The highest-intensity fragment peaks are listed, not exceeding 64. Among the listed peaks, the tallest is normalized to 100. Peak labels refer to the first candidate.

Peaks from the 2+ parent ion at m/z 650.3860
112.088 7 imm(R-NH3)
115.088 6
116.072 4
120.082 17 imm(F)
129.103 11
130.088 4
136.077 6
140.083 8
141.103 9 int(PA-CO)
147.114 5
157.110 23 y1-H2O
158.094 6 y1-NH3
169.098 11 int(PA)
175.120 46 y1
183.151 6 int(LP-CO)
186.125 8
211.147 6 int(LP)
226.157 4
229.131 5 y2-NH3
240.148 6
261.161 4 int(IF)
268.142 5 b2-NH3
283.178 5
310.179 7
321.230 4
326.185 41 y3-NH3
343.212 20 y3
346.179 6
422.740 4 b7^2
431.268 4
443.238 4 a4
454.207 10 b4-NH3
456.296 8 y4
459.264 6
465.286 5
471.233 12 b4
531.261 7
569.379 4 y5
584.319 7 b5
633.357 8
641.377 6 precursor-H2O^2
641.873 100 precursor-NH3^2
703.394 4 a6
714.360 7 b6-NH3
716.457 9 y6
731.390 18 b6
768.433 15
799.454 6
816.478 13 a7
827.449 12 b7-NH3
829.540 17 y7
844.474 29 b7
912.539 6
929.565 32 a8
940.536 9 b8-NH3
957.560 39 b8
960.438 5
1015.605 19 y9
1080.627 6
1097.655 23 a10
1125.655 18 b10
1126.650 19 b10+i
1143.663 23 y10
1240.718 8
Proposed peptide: RQGEIFLLPAR (0.99)
Modified residues: none
Chemical formula: C59H98N18O15
Monoisotopic mass: 1298.7459 Da
Precursor error: +8.9 ppm
Neutral mass: 1298.757 Da
Order not shown by the fragments: G3-E4, P9-A10

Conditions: The sample was taken from Homo sapiens. The method of fragmentation was HCD.